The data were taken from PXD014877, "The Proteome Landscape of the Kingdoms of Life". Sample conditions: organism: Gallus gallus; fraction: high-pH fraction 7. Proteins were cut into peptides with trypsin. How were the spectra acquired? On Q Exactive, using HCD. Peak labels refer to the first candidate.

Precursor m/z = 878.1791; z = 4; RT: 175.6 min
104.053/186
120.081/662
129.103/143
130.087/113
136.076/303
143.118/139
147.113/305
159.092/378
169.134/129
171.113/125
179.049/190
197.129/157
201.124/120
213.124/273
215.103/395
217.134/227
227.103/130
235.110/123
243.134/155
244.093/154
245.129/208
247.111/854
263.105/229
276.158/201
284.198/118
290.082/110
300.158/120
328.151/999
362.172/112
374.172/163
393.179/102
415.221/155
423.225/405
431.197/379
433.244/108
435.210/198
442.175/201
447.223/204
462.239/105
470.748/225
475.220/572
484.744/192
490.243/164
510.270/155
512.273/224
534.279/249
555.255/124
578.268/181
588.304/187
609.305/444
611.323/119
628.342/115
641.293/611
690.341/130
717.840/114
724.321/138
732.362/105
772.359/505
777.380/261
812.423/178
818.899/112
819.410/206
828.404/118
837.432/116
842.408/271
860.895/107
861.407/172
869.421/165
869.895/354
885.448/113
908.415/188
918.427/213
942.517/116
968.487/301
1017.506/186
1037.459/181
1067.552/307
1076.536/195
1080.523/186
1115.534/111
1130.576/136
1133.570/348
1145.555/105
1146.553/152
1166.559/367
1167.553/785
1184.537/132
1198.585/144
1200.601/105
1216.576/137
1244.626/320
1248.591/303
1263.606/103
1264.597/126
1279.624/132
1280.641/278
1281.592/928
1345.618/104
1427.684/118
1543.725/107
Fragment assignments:
104.053 → imm. M
120.081 → imm. F
129.103 → y1-H2O
130.087 → y1-NH3
136.076 → imm. Y
147.113 → y1
374.172 → int. PFE
433.244 → y4
435.210 → b8++
484.744 → b9++
534.279 → b10++
641.293 → y11++
690.341 → y6
772.359 → b7
777.380 → y7
842.408 → b15++
869.421 → b8
908.415 → y8
968.487 → b9
1037.459 → y9
1067.552 → b10
1184.537 → y10
1198.585 → b11
1281.592 → y11
Assignment: ASIRDDNPVVMLENELLYGVPFEMSEQAQSK
Probability correct: 0.90
Next best: none
Chemical formula: C152H241N39O52S2 | Calculated mass: 3508.6854 Da | Cleavages seen: 14 of 30 | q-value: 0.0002 | Protein match: Pyruvate dehydrogenase E1 component subunit beta (PDHB, A0A1D5P1U2) | Species: Gallus gallus | Neutral mass: 3508.687 Da | Residues the ladder does not order: A1-N7, L12-E15, L16-V20, E26-Q27, A28-S30